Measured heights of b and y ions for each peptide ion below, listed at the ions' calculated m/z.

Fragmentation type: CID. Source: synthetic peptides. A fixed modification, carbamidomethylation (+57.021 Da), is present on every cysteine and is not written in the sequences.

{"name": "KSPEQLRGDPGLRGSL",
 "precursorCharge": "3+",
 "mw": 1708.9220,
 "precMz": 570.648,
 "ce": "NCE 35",
 "data": [[216.1343,4,"b2+"],[216.6319,4,"y4++"],[219.1339,1,"y2+"],[273.1739,1,"y5++"],[276.1554,1,"y3+"],[285.6477,1,"b5++"],[301.6847,1,"y6++"],[313.1870,1,"b3+"],[342.1898,1,"b6++"],[407.7245,1,"y8++"],[420.2403,1,"b7++"],[432.2565,1,"y4+"],[436.2352,1,"y9++"],[442.2296,4,"b4+"],[448.7511,1,"b8++"],[514.2858,3,"y10++"],[545.3406,1,"y5+"],[570.2882,1,"b5+"],[583.3016,1,"b11++"],[602.3621,1,"y6+"],[634.8571,5,"y12++"],[639.8437,1,"b12++"],[683.3723,1,"b6+"],[699.3784,100,"y13++"],[699.4148,100,"y7+"],[717.8942,1,"b13++"],[746.4050,1,"b14++"],[789.9210,1,"b15++"],[791.4208,71,"y15++"],[814.4418,1,"y8+"],[839.4734,1,"b7+"],[871.4632,1,"y9+"],[896.4948,1,"b8+"],[1011.5218,1,"b9+"],[1027.5643,1,"y10+"],[1140.6484,1,"y11+"],[1165.5961,1,"b11+"],[1268.7069,1,"y12+"],[1278.6801,1,"b12+"]]}

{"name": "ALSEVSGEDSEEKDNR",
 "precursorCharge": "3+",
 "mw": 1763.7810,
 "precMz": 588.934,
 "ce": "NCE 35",
 "data": [[175.1190,1,"y1+"],[185.1284,3,"b2+"],[202.5981,1,"y3++"],[266.6455,1,"y4++"],[272.1605,2,"b3+"],[289.1619,5,"y2+"],[331.1668,1,"y5++"],[395.6881,1,"y6++"],[401.2031,2,"b4+"],[404.1888,1,"y3+"],[439.2041,2,"y7++"],[496.7176,2,"y8++"],[500.2715,6,"b5+"],[532.2838,1,"y4+"],[561.2389,3,"y9++"],[587.3035,1,"b6+"],[589.7496,1,"y10++"],[633.2656,36,"y11++"],[644.3250,1,"b7+"],[661.3264,1,"y5+"],[681.3070,1,"b13++"],[682.7999,23,"y12++"],[738.8204,2,"b14++"],[747.3212,10,"y13++"],[773.3676,1,"b8+"],[790.8372,100,"y14++"],[795.8419,1,"b15++"],[847.3792,1,"y15++"],[877.4010,1,"y7+"],[888.3945,1,"b9+"],[975.4266,1,"b10+"],[992.4279,1,"y8+"],[1104.4691,1,"b11+"],[1233.5117,1,"b12+"]]}

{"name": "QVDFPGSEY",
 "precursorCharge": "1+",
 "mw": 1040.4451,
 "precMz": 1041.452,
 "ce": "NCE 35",
 "data": [[311.1237,1,"y2+"],[343.1612,1,"b3+"],[398.1558,1,"y3+"],[455.1772,1,"y4+"],[490.2296,2,"b4+"],[552.2300,100,"y5+"],[587.2824,1,"b5+"],[644.3038,1,"b6+"],[699.2985,22,"y6+"],[731.3359,4,"b7+"],[814.3254,4,"y7+"],[860.3785,25,"b8+"],[913.3938,1,"y8+"]]}

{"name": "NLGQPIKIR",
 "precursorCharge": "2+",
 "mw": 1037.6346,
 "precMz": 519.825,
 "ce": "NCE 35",
 "data": [[175.1190,4,"y1+"],[228.1343,23,"b2+"],[265.1947,1,"y4++"],[285.1557,8,"b3+"],[288.2030,5,"y2+"],[313.7210,8,"y5++"],[376.2267,1,"b7++"],[406.2610,39,"y7++"],[413.2143,11,"b4+"],[416.2980,7,"y3+"],[462.8031,14,"y8++"],[510.2671,25,"b5+"],[529.3820,2,"y4+"],[623.3511,4,"b6+"],[626.4348,100,"y5+"],[751.4461,1,"b7+"],[754.4934,11,"y6+"],[811.5148,54,"y7+"],[864.5302,6,"b8+"],[924.5989,1,"y8+"]]}

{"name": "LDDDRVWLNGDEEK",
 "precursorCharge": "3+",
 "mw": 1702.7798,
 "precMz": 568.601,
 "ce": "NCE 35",
 "data": [[203.1026,1,"y3++"],[229.1183,22,"b2+"],[276.1554,4,"y2+"],[289.1268,1,"y5++"],[308.1403,1,"b5++"],[344.1452,3,"b3+"],[346.1483,4,"y6++"],[357.6745,1,"b6++"],[402.6903,6,"y7++"],[405.1980,3,"y3+"],[450.7141,20,"b7++"],[459.1722,3,"b4+"],[495.7300,8,"y8++"],[507.2562,23,"b8++"],[520.2249,5,"y4+"],[545.2642,3,"y9++"],[564.2776,1,"b9++"],[577.2464,14,"y5+"],[592.7884,2,"b10++"],[615.2733,2,"b5+"],[623.3148,5,"y10++"],[650.3018,5,"b11++"],[680.8282,70,"y11++"],[691.2893,41,"y6+"],[714.3417,14,"b6+"],[738.3417,100,"y12++"],[779.3444,5,"b13++"],[795.8552,57,"y13++"],[804.3734,19,"y7+"],[900.4210,13,"b7+"],[990.4527,7,"y8+"],[1013.5051,4,"b8+"],[1089.5211,1,"y9+"],[1127.5480,1,"b9+"],[1184.5695,1,"b10+"]]}

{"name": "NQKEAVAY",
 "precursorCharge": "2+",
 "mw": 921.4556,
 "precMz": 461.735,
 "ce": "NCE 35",
 "data": [[182.0812,87,"y1+"],[243.1088,30,"b2+"],[253.1183,76,"y2+"],[286.1454,1,"b5++"],[335.6796,3,"b6++"],[340.6843,2,"y6++"],[352.1867,8,"y3+"],[371.1981,31,"b7++"],[371.2037,31,"b3+"],[404.7136,7,"y7++"],[423.2238,6,"y4+"],[500.2463,5,"b4+"],[552.2664,8,"y5+"],[571.2834,12,"b5+"],[670.3519,89,"b6+"],[680.3614,73,"y6+"],[741.3890,100,"b7+"],[808.4199,1,"y7+"]]}

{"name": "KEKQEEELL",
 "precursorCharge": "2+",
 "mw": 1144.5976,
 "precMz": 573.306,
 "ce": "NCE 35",
 "data": [[245.1860,10,"y2+"],[258.1448,4,"b2+"],[322.1741,1,"b5++"],[374.2286,1,"y3+"],[386.2398,10,"b3+"],[386.6954,10,"b6++"],[451.2167,11,"b7++"],[503.2711,2,"y4+"],[507.7588,100,"b8++"],[509.2586,3,"y8++"],[514.2984,6,"b4+"],[632.3137,1,"y5+"],[643.3409,9,"b5+"],[760.3723,3,"y6+"],[772.3835,12,"b6+"],[888.4673,7,"y7+"],[901.4261,24,"b7+"],[1014.5102,6,"b8+"],[1017.5099,9,"y8+"]]}

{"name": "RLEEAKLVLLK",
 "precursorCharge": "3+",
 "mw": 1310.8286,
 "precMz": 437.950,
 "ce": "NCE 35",
 "data": [[130.6021,6,"y2++"],[135.5999,1,"b2++"],[147.1128,12,"y1+"],[187.1441,1,"y3++"],[200.1212,6,"b3++"],[236.6783,1,"y4++"],[260.1969,8,"y2+"],[264.6425,1,"b4++"],[270.1924,3,"b2+"],[293.2203,3,"y5++"],[300.1610,1,"b5++"],[373.2809,13,"y3+"],[399.2350,17,"b3+"],[420.7505,21,"b7++"],[457.3077,8,"y8++"],[472.3493,24,"y4+"],[521.8290,1,"y9++"],[526.8268,27,"b9++"],[528.2776,100,"b4+"],[578.3710,2,"y10++"],[583.3688,16,"b10++"],[585.4334,51,"y5+"],[599.3148,38,"b5+"],[713.5284,4,"y6+"],[727.4097,16,"b6+"],[784.5655,1,"y7+"],[840.4938,5,"b7+"],[913.6081,1,"y8+"],[939.5622,1,"b8+"],[1042.6506,1,"y9+"],[1052.6462,1,"b9+"],[1155.7347,1,"y10+"]]}

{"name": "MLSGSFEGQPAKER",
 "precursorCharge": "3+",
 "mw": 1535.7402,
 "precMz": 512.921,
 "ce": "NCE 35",
 "data": [[152.5844,1,"y2++"],[175.1190,1,"y1+"],[245.1318,16,"b2+"],[252.1505,1,"y4++"],[300.6768,2,"y5++"],[304.1616,1,"y2+"],[332.1638,2,"b3+"],[389.1853,1,"b4+"],[393.2169,1,"y7++"],[432.2565,1,"y3+"],[457.7382,2,"y8++"],[476.2173,2,"b5+"],[503.2936,5,"y4+"],[531.2723,2,"y9++"],[574.7884,3,"y10++"],[600.3464,3,"y5+"],[603.2991,11,"y11++"],[617.3002,1,"b12++"],[623.2858,1,"b6+"],[646.8151,100,"y12++"],[681.8215,1,"b13++"],[703.3572,17,"y13++"],[728.4050,1,"y6+"],[752.3284,1,"b7+"],[785.4265,1,"y7+"],[914.4690,1,"y8+"],[1105.4983,1,"b11+"],[1205.5909,1,"y11+"],[1233.5933,1,"b12+"]]}

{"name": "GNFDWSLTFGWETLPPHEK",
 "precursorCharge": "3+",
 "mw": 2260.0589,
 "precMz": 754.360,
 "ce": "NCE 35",
 "data": [[276.1554,1,"y2+"],[304.1635,6,"y5++"],[319.1401,4,"b3+"],[360.7056,1,"y6++"],[411.2294,1,"y7++"],[413.2143,1,"y3+"],[434.1670,6,"b4+"],[510.2671,2,"y4+"],[568.7904,2,"y9++"],[597.3011,6,"y10++"],[607.3198,37,"y5+"],[620.2463,15,"b5+"],[670.8353,9,"y11++"],[707.2784,8,"b6+"],[720.4039,3,"y6+"],[721.3591,25,"y12++"],[777.9012,22,"y13++"],[820.3624,4,"b7+"],[821.4172,100,"y14++"],[821.4516,100,"y7+"],[914.4568,93,"y15++"],[921.4101,2,"b8+"],[950.4942,2,"y8+"],[993.4626,1,"b17++"],[1045.5045,94,"y17++"],[1057.9840,1,"b18++"],[1068.4785,1,"b9+"],[1102.5260,1,"y18++"],[1125.5000,1,"b10+"],[1136.5735,1,"y9+"],[1193.5950,1,"y10+"],[1311.5793,1,"b11+"],[1340.6633,1,"y11+"],[1440.6219,1,"b12+"],[1441.7111,1,"y12+"],[1541.6696,1,"b13+"],[1554.7952,1,"y13+"],[1654.7537,1,"b14+"]]}